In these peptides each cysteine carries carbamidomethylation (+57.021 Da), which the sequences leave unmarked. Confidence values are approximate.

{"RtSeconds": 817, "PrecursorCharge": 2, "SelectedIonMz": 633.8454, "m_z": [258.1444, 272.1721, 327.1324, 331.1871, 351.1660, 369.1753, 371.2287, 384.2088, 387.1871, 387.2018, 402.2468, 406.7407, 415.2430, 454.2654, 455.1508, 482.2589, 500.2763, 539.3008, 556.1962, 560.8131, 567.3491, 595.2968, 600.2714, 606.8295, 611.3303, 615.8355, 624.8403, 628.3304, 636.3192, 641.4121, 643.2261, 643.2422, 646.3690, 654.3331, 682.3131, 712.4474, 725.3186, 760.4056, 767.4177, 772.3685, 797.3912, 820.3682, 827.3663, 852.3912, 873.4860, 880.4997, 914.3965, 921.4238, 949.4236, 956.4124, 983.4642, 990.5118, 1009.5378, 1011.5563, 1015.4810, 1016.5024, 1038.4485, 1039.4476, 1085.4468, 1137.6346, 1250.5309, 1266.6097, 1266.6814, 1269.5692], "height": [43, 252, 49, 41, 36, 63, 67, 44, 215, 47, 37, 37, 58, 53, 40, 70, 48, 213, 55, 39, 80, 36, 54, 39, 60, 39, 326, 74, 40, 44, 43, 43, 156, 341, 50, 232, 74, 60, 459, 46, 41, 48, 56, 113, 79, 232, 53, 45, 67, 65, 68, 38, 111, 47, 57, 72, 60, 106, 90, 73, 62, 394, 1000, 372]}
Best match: EKEILDHLNR (firm, 99%)
Calculated mass: 1265.6728 Da
Mass error: +2.7 ppm
Intensity explained: 48%
Cleavages seen: 7 of 9
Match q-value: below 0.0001
From protein: Pleckstrin homology-like domain family B member 2 (Phldb2, Q8K1N2)
Protein positions: 639-648
Taxon: Mus musculus
Order not shown by the fragments: L8-R10
Assigned peaks: 258.1444 = b2 | 369.1753 = b3-H2O | 371.2287 = int(KEI) | 384.2088 = y6++ | 387.1871 = b3 | 402.2468 = y3 | 482.2589 = b4-H2O | 500.2763 = b4 | 539.3008 = y4 | 560.8131 = y9-NH3++ | 624.8403 = precursor-H2O++ | 636.3192 = y5-H2O | 654.3331 = y5 | 767.4177 = y6 | 880.4997 = y7 | 1009.5378 = y8 | 1137.6346 = y9 | 1266.6814 = precursor

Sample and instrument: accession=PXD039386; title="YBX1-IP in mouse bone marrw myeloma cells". The sample derives from Mus musculus. Experimental condition: material: bone marrow myeloma cells; treatment: immunoprecipitation with anti-YBX1 antibody; extract: YBX1 immunoprecipitate, in-gel trypsin digest. Digestion: trypsin. These are CID spectra acquired on Q Exactive HF.